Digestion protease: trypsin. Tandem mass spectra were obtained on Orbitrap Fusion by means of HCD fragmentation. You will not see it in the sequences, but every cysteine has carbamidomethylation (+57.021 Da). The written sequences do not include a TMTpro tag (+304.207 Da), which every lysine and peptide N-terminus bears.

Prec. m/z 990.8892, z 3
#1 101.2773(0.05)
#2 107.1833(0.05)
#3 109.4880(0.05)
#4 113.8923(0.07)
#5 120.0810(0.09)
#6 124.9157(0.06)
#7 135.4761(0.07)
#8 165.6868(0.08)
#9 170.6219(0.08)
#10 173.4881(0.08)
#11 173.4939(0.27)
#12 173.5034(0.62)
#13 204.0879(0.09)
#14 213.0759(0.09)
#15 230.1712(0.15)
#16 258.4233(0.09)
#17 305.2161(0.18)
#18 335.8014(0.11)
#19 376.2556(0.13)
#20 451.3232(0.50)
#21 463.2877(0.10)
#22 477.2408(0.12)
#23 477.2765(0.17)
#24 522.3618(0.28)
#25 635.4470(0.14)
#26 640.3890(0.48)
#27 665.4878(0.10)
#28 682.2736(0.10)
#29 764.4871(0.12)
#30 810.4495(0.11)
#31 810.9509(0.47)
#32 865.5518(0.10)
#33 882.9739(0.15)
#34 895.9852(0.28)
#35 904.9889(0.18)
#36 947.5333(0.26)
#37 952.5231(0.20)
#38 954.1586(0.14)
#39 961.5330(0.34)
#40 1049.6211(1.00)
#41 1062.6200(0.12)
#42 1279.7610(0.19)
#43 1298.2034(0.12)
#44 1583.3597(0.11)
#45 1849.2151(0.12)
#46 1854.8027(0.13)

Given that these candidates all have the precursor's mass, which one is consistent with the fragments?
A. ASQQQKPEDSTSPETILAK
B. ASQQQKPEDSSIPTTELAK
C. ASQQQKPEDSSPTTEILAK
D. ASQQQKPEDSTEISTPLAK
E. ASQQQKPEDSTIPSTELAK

ASQQQKPEDSTIPSTELAK, candidate E. Tally of matched b and y ions: 11 for A, 11 for B, 10 for C, 11 for D and 14 for E.

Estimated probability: 99%
Fragment ions:
intact tag 305.22
b1 376.26
y1 451.32
b2 463.29
y2 522.36
y3 635.45
b6++ 640.39
y4 764.49
b9++ 810.95
b11-H2O++ 895.99
b11++ 904.99
b12-H2O++ 952.52
b12++ 961.53
y7 1049.62
y14++ 1062.62
b6 1279.76
y18++ 1298.20